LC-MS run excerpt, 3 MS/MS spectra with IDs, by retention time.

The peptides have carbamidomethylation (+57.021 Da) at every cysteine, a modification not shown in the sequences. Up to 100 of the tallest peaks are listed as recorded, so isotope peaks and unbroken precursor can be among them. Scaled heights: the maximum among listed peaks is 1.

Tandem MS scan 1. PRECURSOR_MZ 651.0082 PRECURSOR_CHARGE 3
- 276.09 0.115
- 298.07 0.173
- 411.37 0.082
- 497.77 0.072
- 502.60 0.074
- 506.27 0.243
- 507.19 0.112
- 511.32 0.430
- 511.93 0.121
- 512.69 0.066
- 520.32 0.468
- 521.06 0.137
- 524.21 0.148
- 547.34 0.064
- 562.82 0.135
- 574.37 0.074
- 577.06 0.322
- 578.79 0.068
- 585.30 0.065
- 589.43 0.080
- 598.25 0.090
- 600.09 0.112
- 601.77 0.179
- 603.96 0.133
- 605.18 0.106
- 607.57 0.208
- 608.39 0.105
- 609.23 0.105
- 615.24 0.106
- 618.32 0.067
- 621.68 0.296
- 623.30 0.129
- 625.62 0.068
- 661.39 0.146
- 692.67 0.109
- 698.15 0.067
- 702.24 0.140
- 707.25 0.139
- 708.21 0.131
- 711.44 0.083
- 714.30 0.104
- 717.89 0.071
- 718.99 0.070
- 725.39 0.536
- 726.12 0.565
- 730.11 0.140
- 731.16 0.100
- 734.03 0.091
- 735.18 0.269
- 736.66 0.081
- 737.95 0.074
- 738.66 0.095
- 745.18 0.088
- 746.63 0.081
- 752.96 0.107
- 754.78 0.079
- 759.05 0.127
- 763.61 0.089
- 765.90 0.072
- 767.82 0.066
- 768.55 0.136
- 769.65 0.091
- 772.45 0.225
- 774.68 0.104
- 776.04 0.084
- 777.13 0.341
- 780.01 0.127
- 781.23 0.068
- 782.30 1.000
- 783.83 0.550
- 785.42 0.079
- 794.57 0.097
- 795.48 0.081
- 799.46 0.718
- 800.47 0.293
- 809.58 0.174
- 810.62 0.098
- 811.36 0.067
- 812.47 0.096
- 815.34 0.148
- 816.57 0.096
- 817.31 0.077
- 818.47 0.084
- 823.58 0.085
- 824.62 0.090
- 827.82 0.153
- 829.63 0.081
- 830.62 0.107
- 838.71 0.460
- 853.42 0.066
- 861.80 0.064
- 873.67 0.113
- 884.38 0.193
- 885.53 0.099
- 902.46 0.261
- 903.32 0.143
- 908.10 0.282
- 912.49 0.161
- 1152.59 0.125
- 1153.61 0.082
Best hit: HCYLQLSHLPAEILKE (prob. 99%)
Error: -0.3 ppm
Share of listed intensity explained: 37%
Labelled peaks:
782.30 → b13^2
799.46 → y7
725.39 → b12^2
520.32 → b8^2
838.71 → b14^2
511.32 → b8-H2O^2
577.06 → b9^2
800.47 → y7+i
902.46 → b7 or b15^2
884.38 → b7-H2O
298.07 → b2
912.49 → y8
815.34 → b6
702.24 → b5 or y6
1152.59 → b9
276.09 → y2
885.53 → b7-H2O+i
1153.61 → b9+i
574.37 → b4
497.77 → y13^3

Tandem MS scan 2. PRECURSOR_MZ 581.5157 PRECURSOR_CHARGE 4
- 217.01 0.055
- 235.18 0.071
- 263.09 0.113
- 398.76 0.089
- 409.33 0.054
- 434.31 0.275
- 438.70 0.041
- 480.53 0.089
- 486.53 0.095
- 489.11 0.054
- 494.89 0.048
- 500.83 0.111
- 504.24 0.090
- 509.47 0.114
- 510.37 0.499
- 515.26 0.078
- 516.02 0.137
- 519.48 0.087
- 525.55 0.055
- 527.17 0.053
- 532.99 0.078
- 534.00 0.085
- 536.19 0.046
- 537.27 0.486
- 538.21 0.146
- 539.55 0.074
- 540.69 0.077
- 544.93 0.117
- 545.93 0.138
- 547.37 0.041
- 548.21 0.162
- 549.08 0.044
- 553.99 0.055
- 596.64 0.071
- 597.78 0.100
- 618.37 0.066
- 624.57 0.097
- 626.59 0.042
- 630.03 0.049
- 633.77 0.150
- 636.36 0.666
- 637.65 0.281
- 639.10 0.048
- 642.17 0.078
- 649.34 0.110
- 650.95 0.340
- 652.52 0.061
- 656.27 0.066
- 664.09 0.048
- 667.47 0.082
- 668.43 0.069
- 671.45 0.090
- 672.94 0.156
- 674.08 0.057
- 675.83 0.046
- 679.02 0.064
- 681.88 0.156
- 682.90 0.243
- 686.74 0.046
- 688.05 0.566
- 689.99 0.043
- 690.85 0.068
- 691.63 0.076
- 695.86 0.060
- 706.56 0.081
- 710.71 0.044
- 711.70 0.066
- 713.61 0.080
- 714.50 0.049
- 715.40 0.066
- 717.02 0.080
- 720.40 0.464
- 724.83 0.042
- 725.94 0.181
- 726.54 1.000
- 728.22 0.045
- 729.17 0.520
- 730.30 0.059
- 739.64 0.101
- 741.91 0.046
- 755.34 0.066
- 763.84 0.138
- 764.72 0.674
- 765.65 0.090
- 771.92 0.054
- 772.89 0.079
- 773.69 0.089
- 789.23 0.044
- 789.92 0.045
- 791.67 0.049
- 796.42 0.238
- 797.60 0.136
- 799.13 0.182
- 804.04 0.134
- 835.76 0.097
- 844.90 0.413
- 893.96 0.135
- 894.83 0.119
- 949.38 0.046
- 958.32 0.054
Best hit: FDN[+0.9840]FAKGTKSMLDACVKTCE (prob. 90%)
Error: +0.3 ppm
Share of listed intensity explained: 38%
Labelled peaks:
764.72 → b14^2
636.36 → y5
688.05 → y18^3
729.17 → b13^2
510.37 → b14^3
537.27 → y4
434.31 → y7^2
796.42 → y6
672.94 → b18^3
538.21 → y4+i
797.60 → y6+i
893.96 → b16^2
263.09 → b2
486.53 → b13^3
671.45 → b12^2
398.76 → y6^2
235.18 → a2
618.37 → y5-H2O
409.33 → y3
771.92 → y13^2

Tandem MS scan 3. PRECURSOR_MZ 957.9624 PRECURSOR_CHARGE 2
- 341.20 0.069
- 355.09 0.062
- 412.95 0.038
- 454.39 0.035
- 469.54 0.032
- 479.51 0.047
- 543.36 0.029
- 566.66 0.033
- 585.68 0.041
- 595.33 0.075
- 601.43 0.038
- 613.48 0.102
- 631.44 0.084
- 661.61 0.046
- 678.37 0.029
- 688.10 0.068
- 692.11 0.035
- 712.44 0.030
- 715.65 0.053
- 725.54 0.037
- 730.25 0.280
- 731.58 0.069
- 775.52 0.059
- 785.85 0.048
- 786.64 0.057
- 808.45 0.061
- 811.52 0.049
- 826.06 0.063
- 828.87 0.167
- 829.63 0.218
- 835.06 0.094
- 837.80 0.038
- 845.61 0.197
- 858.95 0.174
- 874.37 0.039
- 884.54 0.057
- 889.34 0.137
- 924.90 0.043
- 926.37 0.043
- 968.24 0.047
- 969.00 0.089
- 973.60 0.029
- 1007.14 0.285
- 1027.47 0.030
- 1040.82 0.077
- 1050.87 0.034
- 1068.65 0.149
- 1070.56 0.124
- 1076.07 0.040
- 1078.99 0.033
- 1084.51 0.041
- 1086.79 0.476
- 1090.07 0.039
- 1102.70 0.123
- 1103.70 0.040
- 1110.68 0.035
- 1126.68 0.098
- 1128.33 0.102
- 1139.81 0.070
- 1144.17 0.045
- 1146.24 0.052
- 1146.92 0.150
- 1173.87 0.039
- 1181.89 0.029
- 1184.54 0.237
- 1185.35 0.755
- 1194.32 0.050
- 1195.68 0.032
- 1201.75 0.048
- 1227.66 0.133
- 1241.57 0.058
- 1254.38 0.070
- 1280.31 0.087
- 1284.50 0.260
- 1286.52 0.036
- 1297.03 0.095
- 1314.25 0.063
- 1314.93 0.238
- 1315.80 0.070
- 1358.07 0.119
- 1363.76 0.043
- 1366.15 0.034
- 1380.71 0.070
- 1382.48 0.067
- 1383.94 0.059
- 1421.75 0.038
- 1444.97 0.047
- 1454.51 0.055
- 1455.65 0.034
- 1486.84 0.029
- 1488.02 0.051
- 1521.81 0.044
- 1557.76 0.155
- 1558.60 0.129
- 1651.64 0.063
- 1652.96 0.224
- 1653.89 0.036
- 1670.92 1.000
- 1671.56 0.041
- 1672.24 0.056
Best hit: TETEAVVDQIDLN[+0.9840]GALPE (prob. 95%)
Error: -0.2 ppm
Share of listed intensity explained: 50%
Labelled peaks:
1670.92 → b16
1185.35 → y11
1086.79 → b10
730.25 → b7
1284.50 → y12
1314.93 → b12
1184.54 → b11-NH3
1652.96 → b16-H2O
829.63 → y8
845.61 → b8
1557.76 → b15
1068.65 → b10-H2O
1558.60 → b15+i
1070.56 → y10
613.48 → b6-H2O
631.44 → b6
1315.80 → b12+i
811.52 → y8-H2O
1201.75 → b11
601.43 → y6
712.44 → b7-H2O
973.60 → b9
1486.84 → b14

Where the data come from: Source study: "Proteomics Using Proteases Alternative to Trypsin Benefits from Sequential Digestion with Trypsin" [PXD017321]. Material from Schizosaccharomyces pombe OY26 was analysed. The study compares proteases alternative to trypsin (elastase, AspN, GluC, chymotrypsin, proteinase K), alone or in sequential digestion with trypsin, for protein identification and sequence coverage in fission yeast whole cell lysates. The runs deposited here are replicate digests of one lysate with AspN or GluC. Sample conditions: strain: oy26; material: whole cell lysate; extract: in-gel digest with GluC. Enzyme used for proteolysis: Glu-C. Tandem mass spectra were obtained on LTQ Orbitrap Elite by means of CID fragmentation. Expect fragment mass errors of up to 0.5 m/z.